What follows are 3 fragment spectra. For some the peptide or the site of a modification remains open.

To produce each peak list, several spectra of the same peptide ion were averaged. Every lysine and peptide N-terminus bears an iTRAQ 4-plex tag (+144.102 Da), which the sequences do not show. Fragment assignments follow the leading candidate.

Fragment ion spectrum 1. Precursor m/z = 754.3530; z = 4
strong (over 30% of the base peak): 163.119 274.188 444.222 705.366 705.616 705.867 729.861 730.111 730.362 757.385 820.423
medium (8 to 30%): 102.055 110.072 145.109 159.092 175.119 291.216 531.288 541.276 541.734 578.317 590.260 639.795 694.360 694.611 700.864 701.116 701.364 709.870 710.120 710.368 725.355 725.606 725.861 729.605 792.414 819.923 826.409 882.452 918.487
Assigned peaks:
  102.055 imm E
  145.109 intact tag
  159.092 imm W
  175.119 y1
  274.188 y2
  444.222 b3-H3PO4
  531.288 y4
  541.276 b4-H3PO4
  541.734 b8++
  578.317 y9-H3PO4++
  590.260 b9++
  639.795 b10++
  729.861 p-H3PO4++++
  730.111 p-H3PO4++++ M+1
  730.362 p-H3PO4++++ M+2
  757.385 y6
  819.923 y13-H3PO4++
  820.423 y13-H3PO4++ M+1
  826.409 y7-H3PO4
Peptide: ETS[Phospho]PTRGEPVPAWEGKS[Phospho]PEQEVR 75% or ET[Phospho]SPTRGEPVPAWEGKS[Phospho]PEQEVR 20%

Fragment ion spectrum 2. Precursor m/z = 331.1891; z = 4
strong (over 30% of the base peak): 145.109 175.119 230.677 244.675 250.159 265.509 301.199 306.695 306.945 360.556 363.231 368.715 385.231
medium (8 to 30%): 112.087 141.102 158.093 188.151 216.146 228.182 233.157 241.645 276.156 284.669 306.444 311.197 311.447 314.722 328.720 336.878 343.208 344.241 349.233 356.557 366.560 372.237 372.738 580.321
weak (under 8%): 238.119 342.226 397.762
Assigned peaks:
  112.087 imm R-NH3
  145.109 intact tag
  158.093 y1-NH3
  175.119 y1
  188.151 a1
  216.146 b1
  241.645 y4-NH3++
  244.675 b2++
  250.159 y4++
  284.669 y5-H3PO4++
  306.695 p-H3PO4++++
  306.945 p-H3PO4++++ M+1
  328.720 b4++
  363.231 b5-H3PO4++
  368.715 y7-H3PO4++
  385.231 y3-NH3
Peptide: AKPAS[Phospho]PARR 99%

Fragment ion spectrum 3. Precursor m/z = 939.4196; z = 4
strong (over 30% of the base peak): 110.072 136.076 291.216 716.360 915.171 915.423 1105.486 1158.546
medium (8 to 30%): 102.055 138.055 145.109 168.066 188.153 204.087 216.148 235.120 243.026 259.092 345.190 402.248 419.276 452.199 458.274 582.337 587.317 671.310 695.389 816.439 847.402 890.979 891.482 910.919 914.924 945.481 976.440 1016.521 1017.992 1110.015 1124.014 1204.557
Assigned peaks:
  102.055 imm E
  110.072 imm H
  136.076 imm Y
  145.109 intact tag
  188.153 a1
  216.148 b1
  235.120 int HP
  259.092 int EE
  291.216 y1
  345.190 b2
  402.248 y2-NH3
  419.276 y2
  458.274 b3
  582.337 y3
  587.317 b4
  671.310 b10++
  695.389 y9++
  716.360 b5
  816.439 y5
  847.402 b6
  914.924 p-H3PO4++++
  915.171 p-H3PO4++++ M+1
  915.423 p-H3PO4++++ M+2
  945.481 y6
  976.440 b7
  1016.521 y7
  1017.992 y14++
  1105.486 b8
  1110.015 y16-H3PO4++
  1158.546 y17-H3PO4++
  1204.557 b9
Peptide: AELEEMEEVHPS[Phospho]DEEEEETKAESFYQK 95%

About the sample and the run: The specimen is from Mus musculus. Fragmentation | HCD.